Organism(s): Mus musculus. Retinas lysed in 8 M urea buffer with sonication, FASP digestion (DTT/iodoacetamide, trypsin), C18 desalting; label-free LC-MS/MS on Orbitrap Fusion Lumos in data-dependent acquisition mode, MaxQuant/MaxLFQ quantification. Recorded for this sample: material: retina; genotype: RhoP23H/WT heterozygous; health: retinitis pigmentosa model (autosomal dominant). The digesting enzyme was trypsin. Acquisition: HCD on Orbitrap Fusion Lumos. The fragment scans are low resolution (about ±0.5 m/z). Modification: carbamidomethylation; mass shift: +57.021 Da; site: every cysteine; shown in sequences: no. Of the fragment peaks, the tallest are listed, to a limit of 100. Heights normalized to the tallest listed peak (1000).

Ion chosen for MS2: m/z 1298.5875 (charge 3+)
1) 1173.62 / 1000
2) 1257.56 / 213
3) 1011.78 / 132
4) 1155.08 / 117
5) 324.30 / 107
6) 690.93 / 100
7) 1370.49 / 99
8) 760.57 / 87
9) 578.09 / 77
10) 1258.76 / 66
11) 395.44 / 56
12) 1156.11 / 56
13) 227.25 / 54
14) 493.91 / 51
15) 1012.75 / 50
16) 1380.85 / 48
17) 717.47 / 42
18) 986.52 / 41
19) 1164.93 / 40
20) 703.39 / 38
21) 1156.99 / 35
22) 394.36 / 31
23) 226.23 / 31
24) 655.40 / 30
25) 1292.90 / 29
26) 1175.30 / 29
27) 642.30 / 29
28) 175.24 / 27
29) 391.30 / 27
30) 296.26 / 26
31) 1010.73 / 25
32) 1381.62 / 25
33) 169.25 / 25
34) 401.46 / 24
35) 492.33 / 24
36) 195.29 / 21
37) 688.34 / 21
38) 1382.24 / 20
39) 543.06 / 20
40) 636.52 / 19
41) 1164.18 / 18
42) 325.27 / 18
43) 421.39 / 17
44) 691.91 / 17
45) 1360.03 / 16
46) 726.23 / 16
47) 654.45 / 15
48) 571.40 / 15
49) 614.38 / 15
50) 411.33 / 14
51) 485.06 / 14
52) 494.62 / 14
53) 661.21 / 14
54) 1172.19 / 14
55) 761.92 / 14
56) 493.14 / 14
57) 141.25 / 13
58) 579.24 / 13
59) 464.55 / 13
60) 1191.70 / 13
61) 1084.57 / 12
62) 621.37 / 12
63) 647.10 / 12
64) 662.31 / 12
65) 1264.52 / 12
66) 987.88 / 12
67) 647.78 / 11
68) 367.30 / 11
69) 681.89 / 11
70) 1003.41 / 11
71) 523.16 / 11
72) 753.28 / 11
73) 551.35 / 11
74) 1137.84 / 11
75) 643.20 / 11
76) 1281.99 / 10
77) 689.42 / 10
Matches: {"VPAPESTASDEAPGAPAPPEPPESCAPEPAPEGPSQSER with an M+1 precursor": "less likely"}
Explained peaks:
1011.78 y19++
690.93 y13++ or b15++
1370.49 b28++
760.57 y7
493.91 y9++
986.52 y9
703.39 y6
1292.90 y25++
642.30 y12++
175.24 y1
391.30 y3
169.25 a2